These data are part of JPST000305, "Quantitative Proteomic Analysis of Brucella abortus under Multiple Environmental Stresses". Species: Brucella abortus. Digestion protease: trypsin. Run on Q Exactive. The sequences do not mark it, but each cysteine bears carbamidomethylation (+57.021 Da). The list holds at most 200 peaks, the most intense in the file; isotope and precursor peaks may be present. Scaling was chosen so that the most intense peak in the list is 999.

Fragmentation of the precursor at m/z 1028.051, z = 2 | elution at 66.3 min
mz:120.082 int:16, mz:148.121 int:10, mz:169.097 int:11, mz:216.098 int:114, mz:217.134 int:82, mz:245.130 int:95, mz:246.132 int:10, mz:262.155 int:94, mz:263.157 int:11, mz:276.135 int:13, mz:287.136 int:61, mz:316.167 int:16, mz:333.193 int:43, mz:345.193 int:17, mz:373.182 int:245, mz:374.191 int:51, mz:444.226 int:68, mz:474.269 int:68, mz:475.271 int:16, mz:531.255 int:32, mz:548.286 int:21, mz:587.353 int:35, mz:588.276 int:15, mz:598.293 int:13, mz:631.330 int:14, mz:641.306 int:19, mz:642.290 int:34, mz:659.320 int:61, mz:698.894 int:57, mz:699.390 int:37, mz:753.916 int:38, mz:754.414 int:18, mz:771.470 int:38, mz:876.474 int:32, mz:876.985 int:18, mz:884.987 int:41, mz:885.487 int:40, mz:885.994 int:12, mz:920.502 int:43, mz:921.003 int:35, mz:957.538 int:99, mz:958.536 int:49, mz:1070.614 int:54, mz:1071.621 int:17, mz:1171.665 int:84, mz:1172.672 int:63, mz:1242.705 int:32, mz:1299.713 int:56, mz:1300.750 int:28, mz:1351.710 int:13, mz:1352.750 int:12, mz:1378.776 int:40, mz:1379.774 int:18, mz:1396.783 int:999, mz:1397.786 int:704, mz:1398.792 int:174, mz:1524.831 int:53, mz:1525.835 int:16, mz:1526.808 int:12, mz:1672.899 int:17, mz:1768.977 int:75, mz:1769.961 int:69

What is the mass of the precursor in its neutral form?
(m/z − 1.00728) × 2 = 2054.087 Da.

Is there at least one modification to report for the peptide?
No.

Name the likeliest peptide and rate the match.
SQAPFQPGATLGEALLTPTR (99%)

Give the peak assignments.
120.082: imm(F), 169.097: internal AP, 216.098: b(2), 217.134: internal PF-CO, 245.130: internal PF, 246.132: internal PF isotope, 276.135: internal FQ, 287.136: b(3), 316.167: internal APF, 444.226: internal QAPF, 474.269: y(4), 475.271: y(4) isotope, 531.255: b(5), 587.353: y(5), 641.306: b(6)-H2O, 642.290: b(6)-NH3, 659.320: b(6), 698.894: y(14)(2+), 699.390: y(14)(2+) isotope, 753.916: y(15)-H2O(2+), 754.414: y(15)-H2O(2+) isotope, 771.470: y(7), 876.474: y(17)-NH3(2+), 884.987: y(17)(2+), 885.487: y(17)(2+) isotope, 885.994: y(17)(2+) 2nd isotope, 920.502: y(18)(2+), 921.003: y(18)(2+) isotope, 957.538: y(9), 958.536: y(9) isotope, 1070.614: y(10), 1071.621: y(10) isotope, 1171.665: y(11), 1172.672: y(11) isotope, 1242.705: y(12), 1299.713: y(13), 1378.776: y(14)-H2O, 1379.774: y(14)-H2O isotope, 1396.783: y(14), 1397.786: y(14) isotope, 1398.792: y(14) 2nd isotope, 1524.831: y(15), 1525.835: y(15) isotope, 1768.977: y(17)